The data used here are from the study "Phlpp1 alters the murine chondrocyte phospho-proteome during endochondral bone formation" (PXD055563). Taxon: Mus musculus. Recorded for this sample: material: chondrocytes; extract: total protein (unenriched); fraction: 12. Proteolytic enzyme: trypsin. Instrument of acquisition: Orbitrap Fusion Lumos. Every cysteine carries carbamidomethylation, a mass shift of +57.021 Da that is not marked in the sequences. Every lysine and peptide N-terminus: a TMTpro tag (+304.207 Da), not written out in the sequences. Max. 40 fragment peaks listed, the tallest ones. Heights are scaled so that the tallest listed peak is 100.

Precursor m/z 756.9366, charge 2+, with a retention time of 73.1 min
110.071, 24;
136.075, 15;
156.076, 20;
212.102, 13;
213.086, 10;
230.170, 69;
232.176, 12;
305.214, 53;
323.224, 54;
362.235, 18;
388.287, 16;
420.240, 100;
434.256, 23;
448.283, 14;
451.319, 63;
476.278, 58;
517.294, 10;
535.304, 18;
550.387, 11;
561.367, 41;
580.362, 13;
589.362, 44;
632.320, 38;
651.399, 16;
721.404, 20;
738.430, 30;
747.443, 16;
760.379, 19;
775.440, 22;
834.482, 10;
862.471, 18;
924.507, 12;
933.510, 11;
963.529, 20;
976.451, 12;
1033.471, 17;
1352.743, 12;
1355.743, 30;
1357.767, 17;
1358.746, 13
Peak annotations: 451.319 is y(1) +K; 580.362 is y(2) +E; 651.399 is y(3) +A; 738.430 is y(4) +S; 924.507 is y(5) +W; 362.235 is b(1) +G; 476.278 is b(2) +N; 589.362 is b(3) +L; 775.440 is b(4) +W; 862.471 is b(5) +S; 933.510 is b(6) +A; 721.404 is y(4)-NH3; 448.283 is a(2); 561.367 is a(3); 747.443 is a(4); 834.482 is a(5); 305.214 is whole tag
Putative IDs:
- GNLWSAEK	almost certain, 99%
PTMs: only the fixed ones
Theoretical neutral mass: 1511.8593 Da
Mass error: -0.4 ppm
Explained intensity: 44%
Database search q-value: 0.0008
Order taken from the database: none